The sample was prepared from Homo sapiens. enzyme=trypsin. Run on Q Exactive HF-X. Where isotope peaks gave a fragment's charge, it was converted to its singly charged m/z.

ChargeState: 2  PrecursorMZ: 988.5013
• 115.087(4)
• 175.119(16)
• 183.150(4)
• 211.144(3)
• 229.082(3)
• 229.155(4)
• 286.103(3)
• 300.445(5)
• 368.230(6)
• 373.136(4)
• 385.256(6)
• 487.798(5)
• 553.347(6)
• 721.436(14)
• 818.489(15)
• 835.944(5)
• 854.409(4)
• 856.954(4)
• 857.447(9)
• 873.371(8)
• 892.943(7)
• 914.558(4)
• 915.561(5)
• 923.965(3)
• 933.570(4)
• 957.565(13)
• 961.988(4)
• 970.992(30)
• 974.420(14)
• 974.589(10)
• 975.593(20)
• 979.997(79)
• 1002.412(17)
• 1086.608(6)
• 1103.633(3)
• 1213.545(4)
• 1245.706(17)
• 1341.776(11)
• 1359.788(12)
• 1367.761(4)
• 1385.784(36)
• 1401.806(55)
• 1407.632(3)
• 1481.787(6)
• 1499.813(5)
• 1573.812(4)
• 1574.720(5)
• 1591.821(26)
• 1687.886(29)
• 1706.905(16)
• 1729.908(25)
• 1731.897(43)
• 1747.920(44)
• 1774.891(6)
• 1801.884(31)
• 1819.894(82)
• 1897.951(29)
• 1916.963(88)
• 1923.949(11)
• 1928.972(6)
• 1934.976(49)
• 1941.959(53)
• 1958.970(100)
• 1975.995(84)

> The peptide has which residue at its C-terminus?
Arginine, written R.

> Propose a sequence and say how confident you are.
(ac)-ADGSSDAAREPRPAPAPIR [0.99]

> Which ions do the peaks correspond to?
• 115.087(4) ?
• 175.119(16) y(1)
• 183.150(4) ?
• 211.144(3) ?
• 229.082(3) b(2)
• 229.155(4) ?
• 286.103(3) b(3)
• 300.445(5) ?
• 368.230(6) y(3)-NH3
• 373.136(4) b(4)
• 385.256(6) y(3)
• 487.798(5) y(9) 2+
• 553.347(6) y(5)
• 721.436(14) y(7)
• 818.489(15) ?
• 835.944(5) ?
• 854.409(4) ?
• 856.954(4) ?
• 857.447(9) ?
• 873.371(8) b(9)
• 892.943(7) ?
• 914.558(4) ?
• 915.561(5) ?
• 923.965(3) ?
• 933.570(4) ?
• 957.565(13) y(9)-NH3
• 961.988(4) ?
• 970.992(30) ?
• 974.420(14) a(10)
• 974.589(10) y(9)
• 975.593(20) ?
• 979.997(79) precursor-NH3 2+
• 1002.412(17) b(10)
• 1086.608(6) y(10)-NH3
• 1103.633(3) y(10)
• 1213.545(4) ?
• 1245.706(17) ?
• 1341.776(11) ?
• 1359.788(12) ?
• 1367.761(4) ?
• 1385.784(36) ?
• 1401.806(55) y(13)
• 1407.632(3) ?
• 1481.787(6) ?
• 1499.813(5) y(14)-NH3
• 1573.812(4) ?
• 1574.720(5) b(16)-NH3
• 1591.821(26) ?
• 1687.886(29) ?
• 1706.905(16) ?
• 1729.908(25) y(17)-H2O
• 1731.897(43) ?
• 1747.920(44) y(17)
• 1774.891(6) ?
• 1801.884(31) b(18)
• 1819.894(82) ?
• 1897.951(29) ?
• 1916.963(88) ?
• 1923.949(11) ?
• 1928.972(6) ?
• 1934.976(49) ?
• 1941.959(53) ?
• 1958.970(100) ?
• 1975.995(84) precursor

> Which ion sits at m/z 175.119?
The m/z 175.119 peak is y(1), meaning the last residue (R), charge 1+.

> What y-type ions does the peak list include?
y1, y3, y5, y7, y9, y10, y13 and y17.